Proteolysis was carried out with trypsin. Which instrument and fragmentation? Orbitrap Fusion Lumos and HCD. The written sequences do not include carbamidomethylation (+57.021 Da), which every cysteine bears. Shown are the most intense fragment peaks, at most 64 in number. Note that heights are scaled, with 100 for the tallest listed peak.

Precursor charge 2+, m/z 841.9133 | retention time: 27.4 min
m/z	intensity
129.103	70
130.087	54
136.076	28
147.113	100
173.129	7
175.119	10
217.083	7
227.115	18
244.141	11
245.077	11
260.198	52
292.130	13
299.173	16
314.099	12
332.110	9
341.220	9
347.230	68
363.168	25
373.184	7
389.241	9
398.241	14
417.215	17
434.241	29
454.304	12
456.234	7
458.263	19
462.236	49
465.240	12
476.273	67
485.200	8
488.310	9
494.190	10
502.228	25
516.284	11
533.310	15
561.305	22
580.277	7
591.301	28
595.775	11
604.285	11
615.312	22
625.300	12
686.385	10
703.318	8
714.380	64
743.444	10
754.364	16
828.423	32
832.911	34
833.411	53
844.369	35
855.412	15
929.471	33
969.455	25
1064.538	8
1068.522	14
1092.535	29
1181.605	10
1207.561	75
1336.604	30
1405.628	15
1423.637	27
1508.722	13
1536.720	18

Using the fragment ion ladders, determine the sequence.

The precursor ion (m/z 841.9133, charge 2+) has a neutral mass of 1681.812 Da.

We read the y series from the C-terminus, starting from water plus a proton (19.018):
y1 147.113: +128.095 = K
y2 260.198: +113.085 = L/I
y3 347.230: +87.032 = S
y4 476.273: +129.043 = E
y5 591.301: +115.028 = D
y6 754.364: +163.063 = Y
y7 855.412: +101.048 = T
y8 969.455: +114.043 = N
y9 1068.522: +99.067 = V
y10 1181.605: +113.083 = L/I
Remaining mass between the last y ion and MH+: 501.21 = a stretch that the mass alone does not identify

Beginning at a proton (1.007), read the b ions from the N-terminus:
b2 244.141: +243.134 = a gap that may be D + K, or R + S (this step gives no order)
b3 373.184: +129.043 = E
b4 502.228: +129.044 = E
b5 615.312: +113.084 = L/I
b6 714.380: +99.068 = V
b7 828.423: +114.043 = N
b8 929.471: +101.048 = T
b9 1092.535: +163.064 = Y
b10 1207.561: +115.026 = D
b11 1336.604: +129.043 = E
b12 1423.637: +87.033 = S
b13 1536.720: +113.083 = L/I
Final b -> MH+ less water: 128.09 = K

What the steps support is [243.134]EELVNTYDESLK; they leave the rest open. Leu and Ile weigh the same, so both are written L.

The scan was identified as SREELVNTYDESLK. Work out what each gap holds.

The gap of 243.134 is SR, calculated 243.133.
Calculated mass 1681.816 Da; observed 1681.812 Da.

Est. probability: 99%
Fragment assignments: 147.113 [y1], 1207.561 [b10], 129.103 [y1-H2O], 347.230 [y3], 476.273 [y4], 714.380 [b6], 130.087 [y1-NH3], 833.411 [precursor-NH3²⁺], 260.198 [y2], 832.911 [precursor-H2O²⁺], 929.471 [b8], 828.423 [b7], 1336.604 [b11], 1092.535 [b9], 136.076 [immonium Y], 591.301 [y5], 1423.637 [b12], 502.228 [b4], 969.455 [y8], 615.312 [b5], 458.263 [y4-H2O], 1536.720 [b13], 227.115 [b2-NH3], 754.364 [y6], 1405.628 [b12-H2O], 855.412 [y7], 1068.522 [y9], 1508.722 [a13], 314.099 [int. DES-H2O], 465.240 [b8²⁺], 244.141 [b2], 245.077 [int. DE], 595.775 [b10-NH3²⁺], 604.285 [b10²⁺], 494.190 [int. NTYD], 1181.605 [y10], 686.385 [a6], 332.110 [int. DES], 703.318 [b12-H2O²⁺], 485.200 [b4-NH3], 1064.538 [a9], 456.234 [b8-H2O²⁺], 373.184 [b3], 217.083 [int. ES]